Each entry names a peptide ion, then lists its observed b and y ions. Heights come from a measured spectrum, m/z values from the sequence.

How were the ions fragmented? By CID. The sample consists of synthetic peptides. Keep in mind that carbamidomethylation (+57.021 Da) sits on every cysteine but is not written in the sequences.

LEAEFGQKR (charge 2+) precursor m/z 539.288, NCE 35
175.119	3	y1
243.134	18	b2
303.214	3	y2
314.171	7	b3
318.185	11	y5^2
382.706	2	y6^2
418.225	100	y7^2
431.272	3	y3
443.214	6	b4
482.746	23	y8^2
488.294	26	y4
590.282	2	b5
635.362	39	y5
647.304	1	b6
764.405	16	y6
775.362	1	b7
835.442	42	y7
903.457	1	b8
964.485	2	y8

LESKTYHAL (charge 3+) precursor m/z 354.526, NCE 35
132.102	3	y1
203.139	4	y2
229.634	1	b4^2
243.134	16	b2
252.134	1	y4^2
280.158	1	b5^2
302.658	5	y5^2
330.166	1	b3
361.690	1	b6^2
366.706	1	y6^2
410.222	100	y7^2
430.219	4	b7^2
458.261	2	b4
465.738	90	b8^2
474.743	93	y8^2
503.261	4	y4
559.309	1	b5
604.309	6	y5
722.372	1	b6
732.404	1	y6
819.436	1	y7
859.431	1	b7

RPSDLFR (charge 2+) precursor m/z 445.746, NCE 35
175.119	19	y1
254.161	7	b2
285.156	1	b5^2
319.169	1	y5^2
322.187	3	y2
341.193	2	b3
358.690	2	b6^2
367.695	14	y6^2
435.271	100	y3
456.220	76	b4
550.298	4	y4
569.304	18	b5
637.330	9	y5
716.373	33	b6
734.383	44	y6

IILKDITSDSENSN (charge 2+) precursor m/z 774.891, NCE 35
220.093	1	y2
227.175	3	b2
334.136	8	y3
340.259	5	b3
399.260	1	b7^2
463.178	4	y4
468.354	5	b4
500.290	1	b9^2
543.806	1	b10^2
550.210	18	y5
583.381	9	b5
605.265	1	y11^2
608.327	2	b11^2
661.807	37	y12^2
665.237	29	y6
665.348	29	b12^2
696.465	87	b6
708.864	100	b13^2
718.349	3	y13^2
752.269	55	y7
797.513	78	b7
853.317	68	y8
884.545	37	b8
966.401	5	y9
999.572	48	b9
1081.428	12	y10
1086.604	18	b10
1209.523	10	y11
1215.647	35	b11
1322.607	14	y12
1329.690	21	b12
1416.722	5	b13
1435.691	1	y13

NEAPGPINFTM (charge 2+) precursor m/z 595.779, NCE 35
244.093	23	b2
251.106	7	y2
315.130	43	b3
398.174	6	y3
412.183	5	b4
469.204	6	b5
512.217	39	y4
566.257	7	b6
625.301	2	y5
679.341	29	b7
722.354	8	y6
779.376	6	y7
793.384	9	b8
876.428	100	y8
940.452	14	b9
947.466	3	y9
1041.500	18	b10
1076.508	3	y10

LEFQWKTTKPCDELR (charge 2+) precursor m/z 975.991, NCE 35
288.203	5	y2
390.202	2	b3
417.246	17	y3
459.229	2	y7^2
467.245	1	b7^2
518.261	4	b4
532.273	2	y4
560.277	1	y9^2
624.324	2	y10^2
630.343	1	b10^2
692.303	3	y5
704.340	14	b5
710.358	1	b11^2
717.364	11	y11^2
767.872	1	b12^2
781.393	2	y12^2
789.356	100	y6
832.393	6	b13^2
832.435	6	b6
854.927	50	y13^2
917.451	23	y7
919.449	6	y14^2
933.483	15	b7
1018.499	28	y8
1034.531	11	b8
1119.546	65	y9
1162.625	21	b9
1247.641	31	y10
1259.678	1	b10
1419.709	1	b11
1433.721	13	y11
1534.736	13	b12
1561.779	1	y12
1663.778	6	b13
1708.848	1	y13
1776.863	3	b14

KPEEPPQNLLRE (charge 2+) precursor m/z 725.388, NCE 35
226.155	6	b2
304.162	1	y2
355.198	3	b3
417.246	2	y3
435.246	2	y7^2
460.727	1	b8^2
483.772	31	y8^2
484.240	31	b4
517.269	1	b9^2
530.330	2	y4
548.293	1	y9^2
573.811	1	b10^2
581.293	1	b5
644.373	3	y5
651.862	12	b11^2
661.341	27	y11^2
678.346	1	b6
772.431	1	y6
806.404	1	b7
869.484	8	y7
920.447	1	b8
966.537	100	y8
1033.531	1	b9
1095.579	26	y9
1146.615	2	b10
1224.622	19	y10
1302.716	1	b11
1321.675	12	y11

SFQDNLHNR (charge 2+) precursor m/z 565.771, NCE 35
175.119	6	y1
235.108	14	b2
270.156	1	y4^2
289.162	48	y2
327.178	4	y5^2
363.166	6	b3
384.691	4	y6^2
421.693	3	b7^2
426.221	94	y3
448.720	74	y7^2
478.193	18	b4
522.255	22	y8^2
539.305	42	y4
592.236	6	b5
653.348	70	y5
705.320	25	b6
768.375	100	y6
842.379	42	b7
896.433	65	y7
956.422	12	b8
1043.502	1	y8

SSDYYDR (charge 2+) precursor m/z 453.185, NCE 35
175.071	37	b2
175.119	37	y1
290.098	27	b3
290.146	27	y2
366.153	7	y5^2
409.669	6	y6^2
453.162	1	b4
453.209	1	y3
616.225	45	b5
616.273	45	y4
731.252	100	b6
731.299	100	y5
818.332	4	y6

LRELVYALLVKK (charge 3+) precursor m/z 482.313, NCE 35
138.108	1	y2^2
147.113	6	y1
187.642	1	y3^2
200.121	1	b3^2
244.184	5	y4^2
270.192	5	b2
275.208	13	y2
300.726	23	y5^2
306.197	2	b5^2
336.244	22	y6^2
374.276	83	y3
387.729	8	b6^2
399.235	4	b3
417.776	72	y7^2
423.248	20	b7^2
467.310	4	y8^2
487.360	50	y4
512.319	33	b4
523.852	1	y9^2
536.332	12	b9^2
585.866	4	b10^2
588.374	2	y10^2
600.444	81	y5
611.388	100	b5
649.913	1	b11^2
666.424	1	y11^2
671.481	62	y6
774.451	36	b6
834.545	31	y7
845.488	53	b7
933.613	1	y8
958.572	23	b8
1071.656	6	b9
1170.724	9	b10

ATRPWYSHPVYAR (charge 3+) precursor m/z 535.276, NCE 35
165.100	1	b3^2
173.092	1	b2
175.119	2	y1
246.156	1	y2
303.174	24	y5^2
329.193	2	b3
371.703	6	y6^2
388.198	1	b6^2
409.219	13	y3
415.219	2	y7^2
426.246	3	b4
431.714	4	b7^2
496.751	2	y8^2
500.243	32	b8^2
508.288	11	y4
548.770	2	b9^2
598.304	3	b10^2
605.341	100	y5
612.325	3	b5
638.317	7	y10^2
679.836	2	b11^2
715.354	6	b12^2
716.368	2	y11^2
742.399	3	y6
766.891	1	y12^2
775.389	7	b6
829.432	2	y7
862.421	20	b7
992.495	1	y8
999.480	17	b8

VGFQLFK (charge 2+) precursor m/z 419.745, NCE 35
147.113	9	y1
157.097	18	b2
268.166	1	y4^2
294.181	25	y2
304.166	4	b3
341.700	23	y5^2
370.211	3	y6^2
407.265	14	y3
432.224	4	b4
535.324	18	y4
545.308	13	b5
682.392	78	y5
692.377	19	b6
739.414	100	y6

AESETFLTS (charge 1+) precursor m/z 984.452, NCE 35
288.119	1	b3
320.182	1	y3
417.162	2	b4
467.250	4	y4
518.209	11	b5
568.298	7	y5
665.278	33	b6
697.340	3	y6
778.362	83	b7
784.372	5	y7
879.409	100	b8
913.415	1	y8